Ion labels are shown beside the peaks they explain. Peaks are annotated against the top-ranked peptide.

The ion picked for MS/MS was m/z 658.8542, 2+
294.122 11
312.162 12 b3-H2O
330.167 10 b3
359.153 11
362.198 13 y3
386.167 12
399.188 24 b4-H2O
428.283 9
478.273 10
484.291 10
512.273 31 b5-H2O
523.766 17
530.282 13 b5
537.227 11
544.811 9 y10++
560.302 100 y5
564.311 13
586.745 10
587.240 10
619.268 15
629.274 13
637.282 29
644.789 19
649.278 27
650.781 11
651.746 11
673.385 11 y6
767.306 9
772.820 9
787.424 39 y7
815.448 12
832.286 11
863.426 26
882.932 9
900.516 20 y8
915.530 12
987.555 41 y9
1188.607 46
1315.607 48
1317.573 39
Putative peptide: LDTSINLPTNTK
Confidence: confident
Modifications: none; Chemical formula: C56H97N15O21; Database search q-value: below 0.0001; Protein: Chromatin structure-remodeling complex protein RSC6 (RSC6, P25632); Residues: 52-63; Precursor neutral mass: 1315.694 Da

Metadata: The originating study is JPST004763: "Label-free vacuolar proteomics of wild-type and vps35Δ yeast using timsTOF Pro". This sample is of Saccharomyces cerevisiae origin. Sample details: strain: BY4741; material: isolated vacuoles; genotype: vps35 deletion; time: stationary phase. The proteins underwent trypsin digestion. Mass spectrometer: timsTOF Pro.